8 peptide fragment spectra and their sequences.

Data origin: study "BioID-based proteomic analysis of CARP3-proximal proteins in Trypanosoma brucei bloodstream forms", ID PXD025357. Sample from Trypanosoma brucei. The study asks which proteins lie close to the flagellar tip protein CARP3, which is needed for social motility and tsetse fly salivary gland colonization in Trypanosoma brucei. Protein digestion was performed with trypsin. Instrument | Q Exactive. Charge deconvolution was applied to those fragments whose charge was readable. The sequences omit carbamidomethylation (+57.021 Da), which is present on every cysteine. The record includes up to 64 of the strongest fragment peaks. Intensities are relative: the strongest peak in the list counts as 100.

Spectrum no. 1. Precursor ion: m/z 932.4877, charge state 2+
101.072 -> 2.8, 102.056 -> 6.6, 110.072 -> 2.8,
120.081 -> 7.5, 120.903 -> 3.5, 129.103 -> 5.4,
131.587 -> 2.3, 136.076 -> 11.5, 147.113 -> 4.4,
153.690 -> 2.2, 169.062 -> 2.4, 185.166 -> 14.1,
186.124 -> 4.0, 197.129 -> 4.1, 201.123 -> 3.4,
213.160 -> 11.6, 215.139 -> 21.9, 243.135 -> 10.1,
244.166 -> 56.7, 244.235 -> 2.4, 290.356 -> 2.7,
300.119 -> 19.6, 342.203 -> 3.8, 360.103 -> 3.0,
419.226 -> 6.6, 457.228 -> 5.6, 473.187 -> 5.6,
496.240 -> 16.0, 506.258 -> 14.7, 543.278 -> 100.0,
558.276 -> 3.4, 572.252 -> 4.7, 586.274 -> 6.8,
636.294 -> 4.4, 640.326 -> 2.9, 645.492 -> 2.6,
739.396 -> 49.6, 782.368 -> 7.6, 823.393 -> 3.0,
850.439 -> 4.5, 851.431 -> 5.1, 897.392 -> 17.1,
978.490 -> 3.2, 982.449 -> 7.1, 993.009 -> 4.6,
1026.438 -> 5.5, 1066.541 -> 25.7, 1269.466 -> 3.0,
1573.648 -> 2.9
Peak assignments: y1 +K = 147.11, y2 +P = 244.17, y5 +PSD = 543.28, y7 +PV = 739.40, y10 +AQQ = 1066.54, b2 +VL = 213.16, b3 +E = 342.20, b4 +D = 457.23, b5 +D = 572.25, y1-H2O = 129.10, y8-NH3 = 850.44, y9-NH3 = 978.49, a2 = 185.17, int(PV) = 197.13, int(LE-CO) = 215.14, int(LE) = 243.14, int(PSD) = 300.12, int(EDD) = 360.10, int(LEDD) = 473.19, int(PVPSD) = 496.24, imm Q = 101.07, imm E = 102.06
First choice: VLEDDLLAQQPVPSDPK, secure
Error: -0.9 ppm
Bonds covered: 9 of 16
Taxon: Trypanosoma brucei
Observed mass: 1862.961 Da
Stretches of unproven order: V1-L2, A8-Q10, P11-V12, P13-D15

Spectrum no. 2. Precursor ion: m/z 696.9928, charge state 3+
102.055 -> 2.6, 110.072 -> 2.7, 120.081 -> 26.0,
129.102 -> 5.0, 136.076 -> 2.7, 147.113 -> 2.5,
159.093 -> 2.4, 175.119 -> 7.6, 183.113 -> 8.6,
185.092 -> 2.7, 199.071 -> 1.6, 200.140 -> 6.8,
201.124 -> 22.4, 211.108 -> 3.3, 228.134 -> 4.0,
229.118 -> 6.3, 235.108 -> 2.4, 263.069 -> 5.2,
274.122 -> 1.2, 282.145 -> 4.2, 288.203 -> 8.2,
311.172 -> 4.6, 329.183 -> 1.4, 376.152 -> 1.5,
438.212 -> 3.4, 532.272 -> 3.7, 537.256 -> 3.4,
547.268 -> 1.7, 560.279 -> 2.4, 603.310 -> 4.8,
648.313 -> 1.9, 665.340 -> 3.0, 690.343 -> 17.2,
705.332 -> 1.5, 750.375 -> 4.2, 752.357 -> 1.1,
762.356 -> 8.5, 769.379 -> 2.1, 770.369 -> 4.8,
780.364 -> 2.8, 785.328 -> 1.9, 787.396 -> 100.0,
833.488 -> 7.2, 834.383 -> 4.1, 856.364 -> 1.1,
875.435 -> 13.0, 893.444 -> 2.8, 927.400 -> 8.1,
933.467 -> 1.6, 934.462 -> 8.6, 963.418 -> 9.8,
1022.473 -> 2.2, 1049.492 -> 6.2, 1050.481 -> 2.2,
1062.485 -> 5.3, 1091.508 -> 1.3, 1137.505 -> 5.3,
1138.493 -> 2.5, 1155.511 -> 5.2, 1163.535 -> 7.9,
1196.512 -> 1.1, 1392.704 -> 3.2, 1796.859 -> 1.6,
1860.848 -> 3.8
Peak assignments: y1 +R = 175.12, y2 +I = 288.20, y4 +DE = 532.27, y5 +A = 603.31, y6 +S = 690.34, y7 +P = 787.40, y8 +F = 934.46, y9 +D = 1049.49, y17 = 1860.85, b2 +EV = 229.12, b8 = 780.36, b9 +I = 893.44, b11 +M(ox)D = 1155.51, y7-H2O = 769.38, y7-NH3 = 770.37, y17-CH4SO = 1796.86, b2-H2O = 211.11, b3-H2O = 282.15, b6-H2O = 547.27, b7-H2O = 648.31, b8-H2O = 762.36, b9-H2O = 875.44, b10-H2O = 1022.47, b11-CH4SO = 1091.51, b11-H2O = 1137.51, b11-NH3 = 1138.49, a1 = 102.06, a2 = 201.12, int(PS) = 185.09, int(NI-CO) = 200.14, int(NI) = 228.13, int(M(ox)D) = 263.07, int(TNI-H2O) = 311.17, int(TNI) = 329.18, int(IM(ox)D) = 376.15, imm H = 110.07, imm F = 120.08
First choice: EVAAGHTNIM(ox)DFPSADEIR, secure
Error: -0.8 ppm
Bonds covered: 11 of 18
Taxon: Trypanosoma brucei
Observed mass: 2087.957 Da
Stretches of unproven order: E1-V2, A3-N8, D16-E17

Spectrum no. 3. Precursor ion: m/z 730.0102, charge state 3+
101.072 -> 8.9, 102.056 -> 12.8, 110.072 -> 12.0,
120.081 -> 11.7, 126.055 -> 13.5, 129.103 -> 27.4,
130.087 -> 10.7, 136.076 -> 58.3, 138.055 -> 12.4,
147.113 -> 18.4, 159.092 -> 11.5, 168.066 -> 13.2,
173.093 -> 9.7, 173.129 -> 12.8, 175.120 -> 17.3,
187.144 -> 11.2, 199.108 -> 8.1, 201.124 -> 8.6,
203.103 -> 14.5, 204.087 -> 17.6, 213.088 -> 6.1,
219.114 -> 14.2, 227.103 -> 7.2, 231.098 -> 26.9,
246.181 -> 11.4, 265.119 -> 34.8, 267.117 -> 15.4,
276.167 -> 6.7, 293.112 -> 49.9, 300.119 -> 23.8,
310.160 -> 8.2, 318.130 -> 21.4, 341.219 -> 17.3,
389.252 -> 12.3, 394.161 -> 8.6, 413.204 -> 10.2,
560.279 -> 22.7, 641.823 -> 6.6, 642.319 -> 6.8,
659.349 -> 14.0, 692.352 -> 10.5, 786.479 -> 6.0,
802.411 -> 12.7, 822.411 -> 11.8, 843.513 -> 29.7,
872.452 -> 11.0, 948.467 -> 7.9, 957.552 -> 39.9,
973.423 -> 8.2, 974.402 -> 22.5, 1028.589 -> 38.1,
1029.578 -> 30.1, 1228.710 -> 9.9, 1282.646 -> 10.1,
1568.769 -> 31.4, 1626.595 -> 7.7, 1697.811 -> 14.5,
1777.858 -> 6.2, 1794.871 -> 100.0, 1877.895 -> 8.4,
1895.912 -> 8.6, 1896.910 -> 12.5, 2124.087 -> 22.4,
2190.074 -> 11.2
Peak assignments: y1 +K = 147.11, y2 +V = 246.18, y11 = 1282.65, y11 2+ = 641.82, y12 2+ +T = 692.35, y14 +GQ = 1568.77, y15 +E = 1697.81, y16 +P = 1794.87, y17 +T = 1895.91, y17 2+ = 948.47, b2 +YE = 293.11, b3 +T = 394.16, y1-H2O = 129.10, y1-NH3 = 130.09, y16-NH3 = 1777.86, y17-H2O = 1877.90, a2 = 265.12, imm Q = 101.07, imm E = 102.06, imm F = 120.08, imm Y = 136.08, y17 iso1 = 1896.91
First choice: YETPEGQTPGAFRDYTEVK, probable
Error: -1.5 ppm
Bonds covered: 8 of 18
Taxon: Trypanosoma brucei
Observed mass: 2187.009 Da
Stretches of unproven order: Y1-E2, G6-Q7, P9-E17

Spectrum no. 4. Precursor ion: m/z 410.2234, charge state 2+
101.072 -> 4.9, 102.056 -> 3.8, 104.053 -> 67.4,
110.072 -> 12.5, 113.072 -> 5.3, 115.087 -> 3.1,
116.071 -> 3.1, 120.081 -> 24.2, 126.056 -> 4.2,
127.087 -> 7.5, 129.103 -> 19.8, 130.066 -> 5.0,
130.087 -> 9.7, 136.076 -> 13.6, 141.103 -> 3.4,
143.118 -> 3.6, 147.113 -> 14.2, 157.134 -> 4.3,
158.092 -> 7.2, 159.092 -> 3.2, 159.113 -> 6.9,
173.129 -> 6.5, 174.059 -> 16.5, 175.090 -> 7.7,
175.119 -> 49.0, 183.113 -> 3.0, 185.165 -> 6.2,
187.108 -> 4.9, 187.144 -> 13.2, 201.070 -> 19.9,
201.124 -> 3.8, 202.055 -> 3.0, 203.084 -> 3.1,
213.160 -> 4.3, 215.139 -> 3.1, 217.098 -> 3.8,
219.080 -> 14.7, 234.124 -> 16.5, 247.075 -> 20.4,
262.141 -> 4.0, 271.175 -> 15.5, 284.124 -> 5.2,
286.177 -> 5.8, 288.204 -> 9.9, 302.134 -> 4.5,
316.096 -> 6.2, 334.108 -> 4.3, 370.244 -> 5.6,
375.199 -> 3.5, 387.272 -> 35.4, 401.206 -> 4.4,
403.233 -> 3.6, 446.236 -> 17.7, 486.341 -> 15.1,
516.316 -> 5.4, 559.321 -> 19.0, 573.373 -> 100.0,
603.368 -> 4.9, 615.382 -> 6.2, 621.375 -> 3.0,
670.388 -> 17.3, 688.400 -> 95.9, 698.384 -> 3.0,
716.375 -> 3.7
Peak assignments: y1 +R = 175.12, y2 +I = 288.20, y3 +V = 387.27, y4 +V = 486.34, y5 +S = 573.37, y6 +D = 688.40, b2 +MD = 247.08, b3 +S = 334.11, y1-NH3 = 158.09, y2-NH3 = 271.18, y3-NH3 = 370.24, y6-H2O = 670.39, b3-H2O = 316.10, a2 = 219.08, int(SV-CO) = 159.11, int(VI-CO) = 185.17, int(SV) = 187.11, int(VI) = 213.16, int(DSV-H2O) = 284.12, int(SVV) = 286.18, int(DSV) = 302.13, int(DSVV) = 401.21, imm M = 104.05
First choice: MDSVVIR, secure
Error: +0.3 ppm
Bonds covered: 6 of 6
Taxon: Trypanosoma brucei
Observed mass: 818.432 Da
Stretches of unproven order: none

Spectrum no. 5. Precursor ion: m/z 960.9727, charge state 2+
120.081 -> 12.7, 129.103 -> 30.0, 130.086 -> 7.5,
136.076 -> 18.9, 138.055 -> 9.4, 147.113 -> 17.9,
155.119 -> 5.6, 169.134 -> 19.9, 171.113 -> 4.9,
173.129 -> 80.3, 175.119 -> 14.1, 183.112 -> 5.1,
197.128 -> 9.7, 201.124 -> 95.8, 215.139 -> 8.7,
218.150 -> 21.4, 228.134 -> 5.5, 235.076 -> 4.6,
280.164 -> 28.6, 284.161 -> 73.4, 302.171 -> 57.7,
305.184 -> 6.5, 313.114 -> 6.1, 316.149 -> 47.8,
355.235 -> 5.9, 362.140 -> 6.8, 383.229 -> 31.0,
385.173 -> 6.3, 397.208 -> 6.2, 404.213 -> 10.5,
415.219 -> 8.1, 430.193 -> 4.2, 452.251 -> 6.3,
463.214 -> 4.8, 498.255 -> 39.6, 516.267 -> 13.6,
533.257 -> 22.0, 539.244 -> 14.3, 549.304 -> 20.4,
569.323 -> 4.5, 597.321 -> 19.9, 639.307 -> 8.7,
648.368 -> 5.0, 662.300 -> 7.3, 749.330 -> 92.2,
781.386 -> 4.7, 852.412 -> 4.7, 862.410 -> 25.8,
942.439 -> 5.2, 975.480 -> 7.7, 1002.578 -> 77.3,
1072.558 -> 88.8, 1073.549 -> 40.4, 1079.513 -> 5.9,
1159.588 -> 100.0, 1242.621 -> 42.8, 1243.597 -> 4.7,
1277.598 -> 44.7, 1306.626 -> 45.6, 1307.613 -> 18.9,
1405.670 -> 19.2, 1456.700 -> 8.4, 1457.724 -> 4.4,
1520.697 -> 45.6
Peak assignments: y1 +K = 147.11, y2 +A = 218.15, y4 +GE = 404.21, y5 +E = 533.26, y6 +E = 662.30, y7 +S = 749.33, y8 +I = 862.41, y10 +PI = 1072.56, y11 +S = 1159.59, y12 +M(ox) = 1306.63, y13 +V = 1405.67, y14 +D = 1520.70, b2 +SL = 201.12, b3 +T = 302.17, b5 +VD = 516.27, y1-H2O = 129.10, y1-NH3 = 130.09, y12-CH4SO = 1242.62, y16-NH3 2+ = 852.41, b2-H2O = 183.11, b3-H2O = 284.16, b4-H2O = 383.23, b5-H2O = 498.26, b6-H2O = 597.32, a2 = 173.13, int(LT-H2O) = 197.13, int(LT) = 215.14, int(M(ox)S) = 235.08, int(TVD) = 316.15, int(DVM(ox)) = 362.14, int(TVDV) = 415.22
First choice: SLTVDVM(ox)SPIISEEGEAK, secure
Error: -4.6 ppm
Bonds covered: 14 of 17
Taxon: Trypanosoma brucei
Observed mass: 1919.931 Da
Stretches of unproven order: S1-L2, P9-I10, G15-E16

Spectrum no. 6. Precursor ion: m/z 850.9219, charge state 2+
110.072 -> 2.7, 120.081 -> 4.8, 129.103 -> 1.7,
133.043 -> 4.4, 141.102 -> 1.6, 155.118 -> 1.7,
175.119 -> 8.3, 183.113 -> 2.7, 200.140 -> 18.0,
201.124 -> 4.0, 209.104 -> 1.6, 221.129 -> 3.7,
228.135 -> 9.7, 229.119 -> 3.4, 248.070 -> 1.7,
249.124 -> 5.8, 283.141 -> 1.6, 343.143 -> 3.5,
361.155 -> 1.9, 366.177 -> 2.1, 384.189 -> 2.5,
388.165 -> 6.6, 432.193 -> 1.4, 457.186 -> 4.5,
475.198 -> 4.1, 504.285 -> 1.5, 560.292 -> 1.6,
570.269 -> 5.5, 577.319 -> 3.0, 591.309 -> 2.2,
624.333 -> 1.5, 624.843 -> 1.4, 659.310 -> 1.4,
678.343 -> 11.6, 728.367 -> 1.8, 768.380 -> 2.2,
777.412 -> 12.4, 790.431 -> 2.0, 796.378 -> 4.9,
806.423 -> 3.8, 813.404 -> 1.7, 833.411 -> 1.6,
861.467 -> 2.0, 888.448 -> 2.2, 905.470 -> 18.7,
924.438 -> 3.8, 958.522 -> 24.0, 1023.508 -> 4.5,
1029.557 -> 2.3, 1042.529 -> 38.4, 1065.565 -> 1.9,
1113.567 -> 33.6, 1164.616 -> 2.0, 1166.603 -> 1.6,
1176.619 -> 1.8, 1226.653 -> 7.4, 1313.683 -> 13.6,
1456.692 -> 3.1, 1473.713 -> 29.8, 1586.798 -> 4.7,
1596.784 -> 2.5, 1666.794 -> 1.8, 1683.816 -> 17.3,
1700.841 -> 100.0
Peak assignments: y1 +R = 175.12, y5 = 591.31, y6 +S = 678.34, y7 +V = 777.41, y8 +Q = 905.47, y9 +H = 1042.53, y10 +A = 1113.57, y11 +I = 1226.65, y12 +S = 1313.68, y13 +C = 1473.71, y14 +I = 1586.80, b2 +NI = 228.14, b3 +C = 388.17, b4 +S = 475.20, b7 +IAH = 796.38, b8 +Q = 924.44, b9 +V = 1023.51, y8-NH3 = 888.45, y13-NH3 = 1456.69, b4-H2O = 457.19, b5-H2O = 570.27, a2 = 200.14, a7 = 768.38, precursor = 1700.84, int(SI-H2O) = 183.11, int(SI) = 201.12, int(AH) = 209.10, int(VE) = 229.12, int(CS) = 248.07, int(ICS-H2O) = 343.14, int(ICS) = 361.16, int(CSIA) = 432.19, imm H = 110.07, imm C(cam) = 133.04
First choice: NICSIAHQVSSTVER, secure
Error: -1.1 ppm
Bonds covered: 11 of 14
Taxon: Trypanosoma brucei
Observed mass: 1699.829 Da
Stretches of unproven order: S11-E14

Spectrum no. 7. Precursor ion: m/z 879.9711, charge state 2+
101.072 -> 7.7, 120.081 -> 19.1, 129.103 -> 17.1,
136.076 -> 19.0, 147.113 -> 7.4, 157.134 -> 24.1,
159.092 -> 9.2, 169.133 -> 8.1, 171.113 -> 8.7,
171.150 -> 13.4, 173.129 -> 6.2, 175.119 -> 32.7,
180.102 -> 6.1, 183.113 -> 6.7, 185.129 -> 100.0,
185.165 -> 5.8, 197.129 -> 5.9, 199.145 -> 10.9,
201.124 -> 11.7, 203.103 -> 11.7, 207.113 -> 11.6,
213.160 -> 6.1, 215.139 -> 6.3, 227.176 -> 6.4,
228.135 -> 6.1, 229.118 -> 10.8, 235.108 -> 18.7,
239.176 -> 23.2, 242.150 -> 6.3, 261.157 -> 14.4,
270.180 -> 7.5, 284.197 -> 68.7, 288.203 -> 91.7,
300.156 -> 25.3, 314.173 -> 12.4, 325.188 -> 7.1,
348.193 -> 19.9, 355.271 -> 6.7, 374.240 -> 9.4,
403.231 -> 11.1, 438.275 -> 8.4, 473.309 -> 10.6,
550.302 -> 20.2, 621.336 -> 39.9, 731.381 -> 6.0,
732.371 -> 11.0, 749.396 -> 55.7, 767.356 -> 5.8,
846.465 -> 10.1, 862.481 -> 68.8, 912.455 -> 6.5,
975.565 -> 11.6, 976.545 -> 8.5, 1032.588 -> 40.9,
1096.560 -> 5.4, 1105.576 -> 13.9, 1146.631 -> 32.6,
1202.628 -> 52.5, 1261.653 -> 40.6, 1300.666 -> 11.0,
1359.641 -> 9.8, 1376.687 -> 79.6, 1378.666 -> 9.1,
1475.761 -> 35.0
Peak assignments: y1 +R = 175.12, y2 +L = 288.20, y3 +D = 403.23, y4 +F = 550.30, y5 +A = 621.34, y6 +Q = 749.40, y7 +L = 862.48, y8 +L = 975.57, y9 +G = 1032.59, y10 +N = 1146.63, y11 +D = 1261.65, y12 +D = 1376.69, y13 +V = 1475.76, b2 +LA = 185.13, b3 +V = 284.20, y6-H2O = 731.38, y6-NH3 = 732.37, b8-NH3 = 767.36, a2 = 157.13, int(AV) = 171.11, int(VV-CO) = 171.15, int(VV) = 199.15, int(DL-CO) = 201.12, int(LL) = 227.18, int(DL) = 229.12, int(LQ) = 242.15, int(AVV) = 270.18, int(VVD) = 314.17, imm Q = 101.07, imm F = 120.08
First choice: LAVVDDNGLLQAFDLR, secure
Error: -2.0 ppm
Bonds covered: 14 of 15
Taxon: Trypanosoma brucei
Observed mass: 1757.928 Da
Stretches of unproven order: L1-A2

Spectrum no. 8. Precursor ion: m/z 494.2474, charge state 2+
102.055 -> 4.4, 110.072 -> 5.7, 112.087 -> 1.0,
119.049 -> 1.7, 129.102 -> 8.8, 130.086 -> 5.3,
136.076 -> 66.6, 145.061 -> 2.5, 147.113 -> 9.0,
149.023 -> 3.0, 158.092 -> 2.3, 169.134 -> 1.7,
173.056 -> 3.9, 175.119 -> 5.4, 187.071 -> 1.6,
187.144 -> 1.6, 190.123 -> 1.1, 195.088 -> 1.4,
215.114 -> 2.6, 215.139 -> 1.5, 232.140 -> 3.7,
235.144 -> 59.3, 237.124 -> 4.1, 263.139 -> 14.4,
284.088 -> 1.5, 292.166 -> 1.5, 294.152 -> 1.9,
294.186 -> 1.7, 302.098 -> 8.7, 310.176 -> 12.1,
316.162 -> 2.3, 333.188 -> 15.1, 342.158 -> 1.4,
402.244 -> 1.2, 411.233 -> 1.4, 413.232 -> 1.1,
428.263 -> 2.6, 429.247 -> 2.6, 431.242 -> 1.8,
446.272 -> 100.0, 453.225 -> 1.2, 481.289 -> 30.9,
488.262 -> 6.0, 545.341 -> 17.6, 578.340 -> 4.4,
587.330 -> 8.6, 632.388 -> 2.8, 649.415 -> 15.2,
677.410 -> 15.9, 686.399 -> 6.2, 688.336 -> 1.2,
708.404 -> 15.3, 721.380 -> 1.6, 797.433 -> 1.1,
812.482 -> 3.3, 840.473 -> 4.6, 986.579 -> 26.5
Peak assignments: y1 +K = 147.11, y3 +HF = 431.24, y4 +G = 488.26, y5 +V = 587.33, y6 +V = 686.40, b2 +DG = 173.06, b3 +E = 302.10, y1-H2O = 129.10, y1-NH3 = 130.09, y3-H2O = 413.23, y7-H2O = 797.43, b3-H2O = 284.09, a2 = 145.06, imm E = 102.06, imm H = 110.07
First choice: DGEVVGHFK, probable
Error: -1.9 ppm
Bonds covered: 6 of 8
Taxon: Trypanosoma brucei
Observed mass: 986.480 Da
Stretches of unproven order: D1-G2, H7-F8